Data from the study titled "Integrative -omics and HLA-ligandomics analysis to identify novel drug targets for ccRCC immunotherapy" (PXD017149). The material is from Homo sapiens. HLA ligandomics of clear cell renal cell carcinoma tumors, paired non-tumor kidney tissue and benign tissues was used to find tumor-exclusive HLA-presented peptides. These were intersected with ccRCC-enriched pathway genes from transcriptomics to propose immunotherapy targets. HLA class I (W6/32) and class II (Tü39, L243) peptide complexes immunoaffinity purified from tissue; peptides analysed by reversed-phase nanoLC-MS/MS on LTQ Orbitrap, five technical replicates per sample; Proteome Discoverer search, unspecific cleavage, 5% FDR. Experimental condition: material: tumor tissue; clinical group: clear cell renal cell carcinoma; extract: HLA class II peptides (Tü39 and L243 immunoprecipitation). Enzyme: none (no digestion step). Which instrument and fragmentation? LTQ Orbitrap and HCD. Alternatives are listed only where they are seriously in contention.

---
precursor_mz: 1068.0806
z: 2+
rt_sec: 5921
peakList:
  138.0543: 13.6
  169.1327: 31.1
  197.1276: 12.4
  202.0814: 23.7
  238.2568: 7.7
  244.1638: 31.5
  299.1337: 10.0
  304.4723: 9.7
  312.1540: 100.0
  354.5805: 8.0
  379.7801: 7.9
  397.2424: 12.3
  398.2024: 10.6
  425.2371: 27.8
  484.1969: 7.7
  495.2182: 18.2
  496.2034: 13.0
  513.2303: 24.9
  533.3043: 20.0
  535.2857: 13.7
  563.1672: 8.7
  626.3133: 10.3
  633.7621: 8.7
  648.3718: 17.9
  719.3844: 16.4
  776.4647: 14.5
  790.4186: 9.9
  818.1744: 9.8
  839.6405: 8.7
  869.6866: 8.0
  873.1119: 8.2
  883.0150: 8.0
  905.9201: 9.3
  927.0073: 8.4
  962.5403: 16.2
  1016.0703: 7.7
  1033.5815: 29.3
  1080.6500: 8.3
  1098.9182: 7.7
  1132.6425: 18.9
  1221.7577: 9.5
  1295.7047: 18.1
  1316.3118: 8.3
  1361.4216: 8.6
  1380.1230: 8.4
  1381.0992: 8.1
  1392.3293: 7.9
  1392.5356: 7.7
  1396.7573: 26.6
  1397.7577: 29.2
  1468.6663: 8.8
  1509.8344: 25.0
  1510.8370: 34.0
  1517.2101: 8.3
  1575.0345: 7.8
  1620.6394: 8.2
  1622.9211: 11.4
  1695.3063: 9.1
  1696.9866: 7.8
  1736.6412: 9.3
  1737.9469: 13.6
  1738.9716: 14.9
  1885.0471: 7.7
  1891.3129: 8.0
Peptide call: SNPVDILTYVAWKISGFPK 0.99
PTMs: none; Calculated mass: 2134.1463 Da; Mass error: +0.2 ppm; Explained intensity: 57%; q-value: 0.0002; Species: Homo sapiens; Order taken from the database: S1-N2, S15-F17, P18-K19
Matched peaks:
- 202.0814: b2
- 244.1638: y2
- 299.1337: b3
- 312.1540: int(PVD)
- 398.2024: b4
- 425.2371: int(PVDI)
- 495.2182: b5-18
- 496.2034: b5-17
- 513.2303: b5
- 535.2857: y5
- 626.3133: b6
- 648.3718: y6
- 776.4647: y7
- 962.5403: y8
- 1033.5815: y9
- 1132.6425: y10
- 1295.7047: y11
- 1396.7573: y12
- 1397.7577: y12 iso1
- 1509.8344: y13
- 1510.8370: y13 iso1
- 1622.9211: y14
- 1737.9469: y15